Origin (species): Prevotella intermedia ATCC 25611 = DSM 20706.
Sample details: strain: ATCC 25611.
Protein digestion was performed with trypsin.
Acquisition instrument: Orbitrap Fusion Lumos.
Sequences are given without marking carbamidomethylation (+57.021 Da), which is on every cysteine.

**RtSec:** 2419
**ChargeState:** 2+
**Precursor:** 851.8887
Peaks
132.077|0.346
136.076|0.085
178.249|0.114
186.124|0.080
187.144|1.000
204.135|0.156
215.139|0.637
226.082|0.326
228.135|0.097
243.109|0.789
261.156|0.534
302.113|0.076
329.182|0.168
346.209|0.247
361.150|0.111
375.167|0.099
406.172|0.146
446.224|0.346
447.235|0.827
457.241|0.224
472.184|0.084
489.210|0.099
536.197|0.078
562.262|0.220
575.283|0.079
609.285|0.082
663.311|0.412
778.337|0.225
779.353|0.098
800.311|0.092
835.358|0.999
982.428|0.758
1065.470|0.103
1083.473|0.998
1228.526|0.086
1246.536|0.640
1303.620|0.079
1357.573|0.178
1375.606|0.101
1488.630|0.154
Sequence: TLNQYTFGDTDWGGK
Assignment confidence: 99%
Not ruled out: none close
Mods: none
Backbone bonds with an ion: 12 of 14
Precursor neutral mass: 1701.763 Da
Residues the ladder does not order: T1-L2, G14-K15
Fragment matches: y2 204.135 | y3 261.156 | y4 447.235 | y5 562.262 | y6 663.311 | y7 778.337 | y8 835.358 | y9 982.428 | y10 1083.473 | y11 1246.536 | y13 1488.630 | b2 215.139 | b3 329.182 | b4 457.241 | y2-H2O 186.124 | y10-H2O 1065.470 | y11-H2O 1228.526 | y12-NH3 1357.573 | a2 187.144 | internal LN 228.135 | internal NQ 243.109 | internal DW 302.113 | internal NQY 406.172 | imm Y 136.076